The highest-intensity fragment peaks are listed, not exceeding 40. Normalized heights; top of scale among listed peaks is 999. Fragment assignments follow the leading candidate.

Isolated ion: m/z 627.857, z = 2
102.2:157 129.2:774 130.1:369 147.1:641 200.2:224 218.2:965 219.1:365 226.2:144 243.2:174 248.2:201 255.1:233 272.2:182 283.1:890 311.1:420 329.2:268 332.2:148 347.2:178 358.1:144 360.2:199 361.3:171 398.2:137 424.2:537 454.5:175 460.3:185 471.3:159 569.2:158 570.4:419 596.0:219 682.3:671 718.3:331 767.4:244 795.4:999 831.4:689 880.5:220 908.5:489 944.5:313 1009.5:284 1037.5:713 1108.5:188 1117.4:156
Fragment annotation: 129.2 -> y1-H2O; 147.1 -> y1; 200.2 -> y2-H2O; 218.2 -> y2; 255.1 -> b2-NH3; 272.2 -> b2; 329.2 -> y3-H2O; 347.2 -> y3; 398.2 -> b7²⁺; 460.3 -> y4; 569.2 -> b5; 570.4 -> y10²⁺; 682.3 -> b6; 767.4 -> a7; 795.4 -> b7; 908.5 -> b8; 1037.5 -> b9; 1108.5 -> b10
Candidates, best first:
1) DRPEALILEAK [99%]
Matched intensity: 54%; Protein's organism: Salmonella phage; Measured neutral mass: 1253.699 Da

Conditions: Species of origin: Salmonella phage SPN3US. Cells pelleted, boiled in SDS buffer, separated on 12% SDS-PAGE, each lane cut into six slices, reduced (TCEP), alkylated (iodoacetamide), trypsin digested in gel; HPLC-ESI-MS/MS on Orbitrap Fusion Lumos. Sample details: material: cells; medium: M9CA medium with glucose. The proteins underwent trypsin digestion. The instrument used was Orbitrap Fusion Lumos. Fragment m/z values are accurate only to about 0.5.